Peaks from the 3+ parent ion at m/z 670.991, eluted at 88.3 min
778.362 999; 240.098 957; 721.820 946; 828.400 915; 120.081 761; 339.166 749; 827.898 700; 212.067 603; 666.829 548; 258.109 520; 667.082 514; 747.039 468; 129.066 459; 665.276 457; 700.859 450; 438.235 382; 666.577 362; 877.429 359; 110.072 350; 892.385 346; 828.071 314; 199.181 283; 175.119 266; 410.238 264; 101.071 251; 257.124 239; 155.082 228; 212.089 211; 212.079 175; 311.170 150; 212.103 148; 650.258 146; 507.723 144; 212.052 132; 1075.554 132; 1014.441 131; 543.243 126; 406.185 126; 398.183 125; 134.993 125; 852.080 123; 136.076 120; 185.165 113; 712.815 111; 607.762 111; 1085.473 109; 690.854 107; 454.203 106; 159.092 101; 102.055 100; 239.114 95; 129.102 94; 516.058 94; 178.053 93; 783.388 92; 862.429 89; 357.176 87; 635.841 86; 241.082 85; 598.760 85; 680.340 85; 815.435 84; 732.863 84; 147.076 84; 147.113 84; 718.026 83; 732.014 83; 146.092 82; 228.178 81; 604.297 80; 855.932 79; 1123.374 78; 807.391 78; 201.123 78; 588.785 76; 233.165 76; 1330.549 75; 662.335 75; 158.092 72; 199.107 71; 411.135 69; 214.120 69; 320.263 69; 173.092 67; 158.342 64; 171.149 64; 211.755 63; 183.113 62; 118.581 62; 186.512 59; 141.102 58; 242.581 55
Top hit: EQVVILDEAHNIEDC(cam)AR
ID confidence: 99%
Mods: carbamidomethylation on C15
Calculated monoisotopic mass: 2009.9477 Da
Intensity explained: 47%
Organism: Homo sapiens
Precursor neutral mass: 2009.951 Da
Ion assignments:
y13++ 778.362
b2-H2O 240.098
y12++ 721.820
y14++ M+1 828.400
b3-H2O 339.166
y14++ 827.898
b2 258.109
y11++ 665.276
b4-H2O 438.235
y15++ 877.429
immonium H 110.072
y1 175.119
immonium Q 101.071
y5 650.258
y8++ 507.723
y8 1014.441
y9++ 543.243
y3 406.185
y12-H2O++ 712.815
y10++ 607.762
y9 1085.473
a1 102.055
b3 357.176
b2-NH3 241.082
y10-H2O++ 598.760
y1-NH3 158.092

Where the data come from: Origin (species): Homo sapiens. Sample conditions: strain: U2OS; material: cells; method: Q Exactive HF. Enzyme used for proteolysis: trypsin. Fragmentation mode: HCD.